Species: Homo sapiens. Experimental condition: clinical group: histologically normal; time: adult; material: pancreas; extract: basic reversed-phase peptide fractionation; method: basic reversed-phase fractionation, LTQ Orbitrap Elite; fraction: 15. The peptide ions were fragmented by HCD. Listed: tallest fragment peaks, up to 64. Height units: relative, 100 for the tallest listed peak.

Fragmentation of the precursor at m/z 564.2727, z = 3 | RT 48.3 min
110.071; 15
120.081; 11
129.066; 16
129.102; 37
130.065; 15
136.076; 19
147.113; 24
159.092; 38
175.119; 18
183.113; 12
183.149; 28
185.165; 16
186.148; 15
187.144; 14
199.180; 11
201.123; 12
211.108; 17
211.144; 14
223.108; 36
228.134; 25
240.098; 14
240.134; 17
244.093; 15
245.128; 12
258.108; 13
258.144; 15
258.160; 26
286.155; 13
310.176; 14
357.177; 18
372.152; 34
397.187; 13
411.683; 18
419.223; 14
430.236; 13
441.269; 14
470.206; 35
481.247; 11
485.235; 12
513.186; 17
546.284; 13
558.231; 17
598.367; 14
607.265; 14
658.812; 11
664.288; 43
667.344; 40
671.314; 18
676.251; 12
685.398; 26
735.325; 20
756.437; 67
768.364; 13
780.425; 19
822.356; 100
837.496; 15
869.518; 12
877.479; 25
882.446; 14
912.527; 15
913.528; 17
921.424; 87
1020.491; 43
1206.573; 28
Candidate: INEQWVVSAGHC[Carbamidomethyl]YK
Posterior probability: 99%
Modified residues: carbamidomethylation on C12; Formula: C75H111N21O22S; Calculated monoisotopic mass: 1689.7933 Da; Precursor error: +1.7 ppm; Explained intensity: 58%; Bond coverage: 12 of 13; Protein match: Serine protease 1 (PRSS1, P07477); Protein positions: 53-66
Annotated peaks: 110.071 = imm H, 129.066 = int(AG), 129.102 = y1-H2O, 136.076 = imm Y, 147.113 = y1, 159.092 = imm W, 211.108 = b2-NH3, 228.134 = b2, 240.098 = int(EQ-H2O), 240.134 = int(VSA-H2O), 244.093 = int(NE), 258.108 = int(EQ), 258.144 = int(VSA), 258.160 = int(WV-CO), 286.155 = int(WV), 310.176 = y2, 357.177 = b3, 372.152 = int(NEQ), 411.683 = y7^2, 470.206 = y3, 485.235 = b4, 558.231 = int(NEQW), 607.265 = y4, 658.812 = y11-H2O^2, 664.288 = y5, 671.314 = b5, 735.325 = y6, 822.356 = y7, 921.424 = y8, 1020.491 = y9, 1206.573 = y10